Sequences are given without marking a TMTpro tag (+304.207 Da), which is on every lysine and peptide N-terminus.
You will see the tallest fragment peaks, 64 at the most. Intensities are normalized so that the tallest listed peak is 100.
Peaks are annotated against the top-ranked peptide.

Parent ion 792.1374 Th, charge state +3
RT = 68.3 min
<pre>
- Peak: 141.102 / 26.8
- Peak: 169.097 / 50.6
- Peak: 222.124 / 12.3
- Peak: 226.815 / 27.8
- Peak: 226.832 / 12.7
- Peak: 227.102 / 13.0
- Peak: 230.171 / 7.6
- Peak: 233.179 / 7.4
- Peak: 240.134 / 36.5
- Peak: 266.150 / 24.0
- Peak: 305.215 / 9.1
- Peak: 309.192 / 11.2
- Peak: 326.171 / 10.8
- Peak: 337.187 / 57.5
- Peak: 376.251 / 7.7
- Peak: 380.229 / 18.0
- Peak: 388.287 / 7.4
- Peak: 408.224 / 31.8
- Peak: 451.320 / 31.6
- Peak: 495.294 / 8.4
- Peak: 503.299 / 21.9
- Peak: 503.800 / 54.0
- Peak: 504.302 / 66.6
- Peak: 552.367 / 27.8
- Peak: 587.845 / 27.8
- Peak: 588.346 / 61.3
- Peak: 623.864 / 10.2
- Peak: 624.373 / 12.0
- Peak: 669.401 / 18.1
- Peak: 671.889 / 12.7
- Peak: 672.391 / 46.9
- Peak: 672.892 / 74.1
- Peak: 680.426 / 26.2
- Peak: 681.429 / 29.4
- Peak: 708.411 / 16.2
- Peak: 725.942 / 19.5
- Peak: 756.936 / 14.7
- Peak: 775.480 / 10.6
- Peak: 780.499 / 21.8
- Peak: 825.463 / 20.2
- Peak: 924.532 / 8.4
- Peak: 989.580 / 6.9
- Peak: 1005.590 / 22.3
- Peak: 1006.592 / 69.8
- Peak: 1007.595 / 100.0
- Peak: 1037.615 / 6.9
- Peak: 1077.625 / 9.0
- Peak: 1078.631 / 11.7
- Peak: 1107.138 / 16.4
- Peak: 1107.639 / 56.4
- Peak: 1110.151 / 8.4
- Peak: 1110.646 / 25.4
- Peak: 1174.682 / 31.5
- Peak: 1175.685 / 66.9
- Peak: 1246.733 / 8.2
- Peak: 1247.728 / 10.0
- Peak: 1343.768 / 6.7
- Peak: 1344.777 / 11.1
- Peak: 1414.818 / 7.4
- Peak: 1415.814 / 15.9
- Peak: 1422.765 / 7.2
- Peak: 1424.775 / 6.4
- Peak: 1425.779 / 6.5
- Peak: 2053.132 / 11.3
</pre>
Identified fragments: y5 at 825.463, y6 at 924.532, y7 at 1037.615, b1 at 376.251, b7(2+) at 669.401, b8(2+) at 725.942, b9(2+) at 775.480, intact tag at 305.215
Match: AAKIESELVSSKAE (90%)
Modifications: only the fixed ones | Elemental formula: C86[13C]21H183N19[15N]6O33 | Mass error: -1.4 ppm | Cleavages seen: 4 of 13 | From protein: Large ribosomal subunit protein bL19 (rplS, Q6ML99) | Residues: 110-123 | Neutral mass: 2373.390 Da

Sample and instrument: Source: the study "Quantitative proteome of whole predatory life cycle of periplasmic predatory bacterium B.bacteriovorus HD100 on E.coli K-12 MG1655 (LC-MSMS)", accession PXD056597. Source species: Bdellovibrio bacteriovorus HD100. Proteins were cut into peptides with trypsin. Instrument: Orbitrap Fusion Lumos.